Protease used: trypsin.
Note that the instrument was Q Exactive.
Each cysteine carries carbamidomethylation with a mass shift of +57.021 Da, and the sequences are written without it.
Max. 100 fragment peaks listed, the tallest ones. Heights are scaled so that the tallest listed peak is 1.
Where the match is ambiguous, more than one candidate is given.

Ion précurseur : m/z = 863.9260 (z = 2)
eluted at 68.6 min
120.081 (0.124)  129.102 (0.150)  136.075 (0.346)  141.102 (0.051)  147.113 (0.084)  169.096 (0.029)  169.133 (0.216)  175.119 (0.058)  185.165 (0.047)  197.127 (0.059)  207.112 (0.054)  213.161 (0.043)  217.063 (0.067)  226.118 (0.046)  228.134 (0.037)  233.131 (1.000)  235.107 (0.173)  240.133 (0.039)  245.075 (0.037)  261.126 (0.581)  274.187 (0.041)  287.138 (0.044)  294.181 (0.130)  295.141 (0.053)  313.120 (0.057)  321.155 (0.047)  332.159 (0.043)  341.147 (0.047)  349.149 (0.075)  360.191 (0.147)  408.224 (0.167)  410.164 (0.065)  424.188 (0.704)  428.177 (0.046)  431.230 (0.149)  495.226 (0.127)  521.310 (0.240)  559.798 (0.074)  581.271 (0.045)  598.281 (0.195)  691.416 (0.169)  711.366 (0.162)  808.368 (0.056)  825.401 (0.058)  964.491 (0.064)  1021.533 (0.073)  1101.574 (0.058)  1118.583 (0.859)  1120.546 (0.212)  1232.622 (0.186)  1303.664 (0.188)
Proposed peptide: M[Oxidation]IYANPGSADAVINFK (firm)
Calculated mass: 1725.8396 Da
Intensity explained: 77%
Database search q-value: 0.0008
Observed mass: 1725.837 Da
Order not fixed by the main ion series: M1-I2, G7-D10, A11-V12
Peak identities: 233.131 a2 | 1118.583 y11 | 424.188 b3 | 261.126 b2 | 136.075 imm(Y) | 521.310 y4 | 1303.664 y13 | 1232.622 y12 | 235.107 int. YA | 691.416 y6 | 408.224 y3 | 129.102 y1-H2O | 431.230 b4-CH4SO | 360.191 b3-CH4SO | 294.181 y2 | 495.226 b4 | 120.081 imm(F) | 147.113 y1 | 349.149 int. YAN | 559.798 y11++ | 1021.533 y10 | 197.127 b2-CH4SO | 207.112 int. YA-CO | 185.165 int. VI-CO | 428.177 int. PGSAD | 213.161 int. VI | 228.134 int. IN